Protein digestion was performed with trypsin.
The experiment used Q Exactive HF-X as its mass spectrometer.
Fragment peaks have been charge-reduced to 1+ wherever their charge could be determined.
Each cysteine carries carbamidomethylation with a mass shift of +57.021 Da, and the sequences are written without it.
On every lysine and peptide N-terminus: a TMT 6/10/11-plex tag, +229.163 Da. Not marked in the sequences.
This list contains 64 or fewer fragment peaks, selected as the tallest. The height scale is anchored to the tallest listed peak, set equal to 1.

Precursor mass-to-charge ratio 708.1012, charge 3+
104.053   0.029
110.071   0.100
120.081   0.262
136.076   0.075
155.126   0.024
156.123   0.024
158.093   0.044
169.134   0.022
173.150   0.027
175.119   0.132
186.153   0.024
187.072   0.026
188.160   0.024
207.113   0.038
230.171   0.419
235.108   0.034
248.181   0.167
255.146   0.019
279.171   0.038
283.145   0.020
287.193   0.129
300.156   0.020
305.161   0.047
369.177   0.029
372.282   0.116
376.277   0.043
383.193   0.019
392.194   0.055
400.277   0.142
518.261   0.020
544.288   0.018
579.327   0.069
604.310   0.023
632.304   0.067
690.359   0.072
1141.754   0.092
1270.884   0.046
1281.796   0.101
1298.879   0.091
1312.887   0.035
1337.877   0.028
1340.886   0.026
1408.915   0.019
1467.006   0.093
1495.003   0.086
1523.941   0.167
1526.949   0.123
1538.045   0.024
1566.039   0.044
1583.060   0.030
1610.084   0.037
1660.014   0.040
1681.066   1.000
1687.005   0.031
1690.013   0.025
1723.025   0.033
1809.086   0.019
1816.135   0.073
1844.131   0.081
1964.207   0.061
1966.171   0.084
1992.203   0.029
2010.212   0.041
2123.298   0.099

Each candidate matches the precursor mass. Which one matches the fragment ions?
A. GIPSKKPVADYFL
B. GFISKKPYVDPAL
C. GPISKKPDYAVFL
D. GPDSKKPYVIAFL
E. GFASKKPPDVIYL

A fits best.

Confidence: 99%
Interpreted peaks: 120.081 -> imm F, 136.076 -> imm Y, 187.072 -> internal AD, 230.171 -> cleaved tag, 279.171 -> y2, 287.193 -> b1, 372.282 -> a2, 383.193 -> internal PVAD, 400.277 -> b2, 1270.884 -> a6, 1298.879 -> b6, 1467.006 -> a8, 1495.003 -> b8, 1538.045 -> a9, 1566.039 -> b9, 1681.066 -> b10, 1723.025 -> y11, 1816.135 -> a11, 1844.131 -> b11